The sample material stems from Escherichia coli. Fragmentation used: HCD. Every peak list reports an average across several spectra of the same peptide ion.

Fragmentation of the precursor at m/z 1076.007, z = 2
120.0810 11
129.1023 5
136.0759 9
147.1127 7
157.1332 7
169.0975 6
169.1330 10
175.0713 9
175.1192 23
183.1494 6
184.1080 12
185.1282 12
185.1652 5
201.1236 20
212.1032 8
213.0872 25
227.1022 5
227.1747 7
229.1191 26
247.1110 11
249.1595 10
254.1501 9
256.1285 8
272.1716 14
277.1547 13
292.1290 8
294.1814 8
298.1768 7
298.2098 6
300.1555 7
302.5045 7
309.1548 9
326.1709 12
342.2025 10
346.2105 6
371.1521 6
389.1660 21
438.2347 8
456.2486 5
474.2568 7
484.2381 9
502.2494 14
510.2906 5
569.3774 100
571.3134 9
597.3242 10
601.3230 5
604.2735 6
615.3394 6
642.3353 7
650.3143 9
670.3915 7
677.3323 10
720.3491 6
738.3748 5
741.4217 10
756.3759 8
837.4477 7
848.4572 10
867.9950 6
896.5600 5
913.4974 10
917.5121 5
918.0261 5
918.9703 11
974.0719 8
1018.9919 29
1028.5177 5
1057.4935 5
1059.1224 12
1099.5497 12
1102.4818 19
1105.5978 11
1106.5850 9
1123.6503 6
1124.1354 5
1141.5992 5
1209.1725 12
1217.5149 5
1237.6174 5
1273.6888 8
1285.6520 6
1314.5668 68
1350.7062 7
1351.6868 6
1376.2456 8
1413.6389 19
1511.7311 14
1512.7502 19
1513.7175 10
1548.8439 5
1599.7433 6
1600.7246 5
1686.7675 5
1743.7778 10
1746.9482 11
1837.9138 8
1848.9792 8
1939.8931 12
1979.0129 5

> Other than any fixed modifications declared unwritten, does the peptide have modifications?
The answer is no.

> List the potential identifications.
NPPVGSSVVPDYFDEMLER - near certain

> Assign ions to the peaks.
  120.0810 Imm-F
  136.0759 Imm-Y
  175.1192 y1
  184.1080 a2
  212.1032 b2
  254.1501 int. PVG
  292.1290 b3-17
  294.1814 int. PPV
  309.1548 b3
  438.2347 int. PPVGS
  677.3323 y5
  738.3748 b8
  837.4477 b9
  1018.9919 y18(2+)
  1102.4818 y8
  1217.5149 y9
  1314.5668 y10
  1413.6389 y11
  1599.7433 y13
  1600.7246 y13 iso1
  1686.7675 y14
  1743.7778 y15
  1939.8931 y17

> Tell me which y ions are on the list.
y1, y5, y8, y9, y10, y11, y13, y14, y15, y17 and y18.

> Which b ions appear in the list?
b2, b3, b8 and b9.